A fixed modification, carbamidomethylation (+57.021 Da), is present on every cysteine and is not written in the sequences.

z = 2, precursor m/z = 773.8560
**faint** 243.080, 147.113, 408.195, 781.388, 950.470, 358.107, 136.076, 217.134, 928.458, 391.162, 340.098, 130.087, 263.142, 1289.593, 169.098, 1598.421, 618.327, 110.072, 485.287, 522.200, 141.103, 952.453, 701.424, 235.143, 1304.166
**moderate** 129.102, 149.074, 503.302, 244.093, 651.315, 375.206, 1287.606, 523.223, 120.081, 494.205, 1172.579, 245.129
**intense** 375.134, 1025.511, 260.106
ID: MQDFPFYDKPMK
Posterior probability: 99%
Formula: C72H103N15O19S2
Calculated mass: 1545.6996 Da
Precursor error: -1.4 ppm
From protein: RRM domain-containing protein (LOC100841222, I1HLM8)
Organism: Brachypodium distachyon
Peak assignments: immonium F 120.081, y(1)-H2O 129.102, y(1)-NH3 130.087, immonium Y 136.076, y(1) 147.113, internal FP-CO 217.134, b(2)-NH3 243.080, internal QD 244.093, internal FP 245.129, b(2) 260.106, b(3)-NH3 358.107, b(3) 375.134, y(3) 375.206, internal QDF 391.162, y(4)-H2O 485.287, a(4) 494.205, y(4) 503.302, b(4) 522.200, y(5) 618.327, internal PFYDK 651.315, y(6) 781.388, y(7) 928.458, y(8) 1025.511, y(9) 1172.579, y(10) 1287.606

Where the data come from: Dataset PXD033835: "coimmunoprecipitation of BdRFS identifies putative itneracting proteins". Organism(s): Brachypodium distachyon. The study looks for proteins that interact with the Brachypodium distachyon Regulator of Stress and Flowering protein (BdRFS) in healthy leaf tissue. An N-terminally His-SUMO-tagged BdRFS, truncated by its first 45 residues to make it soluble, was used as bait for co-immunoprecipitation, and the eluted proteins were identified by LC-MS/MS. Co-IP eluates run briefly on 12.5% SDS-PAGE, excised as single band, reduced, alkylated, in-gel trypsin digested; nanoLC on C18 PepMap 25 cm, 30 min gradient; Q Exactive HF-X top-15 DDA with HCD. Sample conditions: material: leaf; health: healthy; extract: co-immunoprecipitation eluate, in-gel trypsin digest. The digest was prepared with trypsin. Fragment m/z values are singly charged equivalents where a charge could be assigned, and as recorded otherwise.